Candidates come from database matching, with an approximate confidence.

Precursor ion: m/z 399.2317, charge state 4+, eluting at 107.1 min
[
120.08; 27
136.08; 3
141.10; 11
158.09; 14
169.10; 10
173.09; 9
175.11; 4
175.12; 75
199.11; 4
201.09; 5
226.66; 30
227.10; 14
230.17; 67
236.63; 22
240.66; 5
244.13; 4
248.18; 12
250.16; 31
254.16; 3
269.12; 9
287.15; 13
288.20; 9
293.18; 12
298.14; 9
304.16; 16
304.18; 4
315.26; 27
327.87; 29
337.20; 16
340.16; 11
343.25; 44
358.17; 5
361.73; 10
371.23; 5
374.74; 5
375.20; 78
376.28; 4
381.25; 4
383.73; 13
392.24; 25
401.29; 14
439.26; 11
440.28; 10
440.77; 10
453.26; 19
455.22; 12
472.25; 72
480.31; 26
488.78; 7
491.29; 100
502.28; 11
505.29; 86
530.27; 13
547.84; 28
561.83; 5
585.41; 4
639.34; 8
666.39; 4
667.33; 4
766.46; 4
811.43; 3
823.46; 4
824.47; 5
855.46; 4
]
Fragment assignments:
ion	m/z
y1 +R	175.12
y2 +E	304.16
y3 +A	375.20
y4 +P	472.25
y4^2	236.63
y7 +PEL	811.43
b1 +(tmt)-I	343.25
b2 +H	480.31
b2^2	240.66
b4^2 +FR	392.24
b5^2 +P	440.77
b6^2 +E	505.29
b6^3	337.20
b7^2 +L	561.83
y1-NH3	158.09
y3-NH3	358.17
y4-NH3	455.22
b4-NH3	766.46
b4-NH3^2	383.73
a1	315.26
internal PA-CO	141.10
internal PA	169.10
internal AE-CO	173.09
internal PE-CO	199.11
internal AE	201.09
internal PE	227.10
internal RP	254.16
internal PAE	298.14
internal FR	304.18
internal FRPE	530.27
immonium F	120.08
whole tag	230.17
ID: (tmt)-IHFRPELPAER
P(correct): 99%
Alternative assignments: nothing close
Chemical formula: C70[13C]4H117N20[15N]O18; Monoisotopic mass: 1592.8990 Da; Mass error: -0.8 ppm; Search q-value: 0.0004; Protein: Amine oxidase [flavin-containing] A (MAOA, P21397); Location: 281-291; Measured neutral mass: 1592.898 Da; Order not shown by the fragments: F3-R4

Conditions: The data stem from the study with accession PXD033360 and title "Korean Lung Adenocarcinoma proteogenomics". The sample under study is from Homo sapiens. The sample: material: lung tissue; clinical group: never-smoker lung adenocarcinoma without EGFR or ALK alteration; extract: tryptic peptides, high-pH reversed-phase fraction, global proteome; fraction: 5. The sample was digested using trypsin. Mass spectrometer Q Exactive, fragmentation HCD.